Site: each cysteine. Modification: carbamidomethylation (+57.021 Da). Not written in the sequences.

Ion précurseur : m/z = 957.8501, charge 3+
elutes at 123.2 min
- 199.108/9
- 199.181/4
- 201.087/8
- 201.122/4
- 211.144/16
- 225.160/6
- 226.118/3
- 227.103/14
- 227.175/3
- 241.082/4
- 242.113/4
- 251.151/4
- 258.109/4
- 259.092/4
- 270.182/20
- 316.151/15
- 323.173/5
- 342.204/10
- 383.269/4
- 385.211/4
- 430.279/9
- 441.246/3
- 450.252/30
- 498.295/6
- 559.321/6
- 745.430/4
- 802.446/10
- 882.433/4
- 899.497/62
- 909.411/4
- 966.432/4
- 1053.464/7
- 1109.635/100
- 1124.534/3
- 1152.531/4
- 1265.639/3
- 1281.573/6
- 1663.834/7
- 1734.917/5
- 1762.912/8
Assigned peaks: y4 at 430.279, y5 +E at 559.321, y8 +GSV at 802.446, y9 +P at 899.497, y9^2 at 450.252, y11 +PI at 1109.635, b3 +GVL at 270.182, b4 +L at 383.269, b5 +D at 498.295, b18 at 1663.834, b19 +V at 1762.912, y9-H2O^2 at 441.246, a19 at 1734.917, int. LL-CO at 199.181, int. EA at 201.087, int. IS at 201.122, int. PI at 211.144, int. LL at 227.175, int. PGS at 242.113, int. LH at 251.151, int. DIS at 316.151, int. LLD at 342.204, int. EALA at 385.211
Sequences that fit:
* GVLLDISGVLHDSGEGGGVPIPGSVEALAR (prob. 90%)
PTMs: none | Elemental formula: C125H207N35O42 | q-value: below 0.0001 | Precursor neutral mass: 2870.528 Da

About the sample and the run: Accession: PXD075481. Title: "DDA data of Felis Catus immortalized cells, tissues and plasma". Source organism: Felis catus. Conditions of this sample: material: brain tissue; health: healthy. Protease: trypsin. Mass spectrometer Q Exactive HF, fragmentation HCD.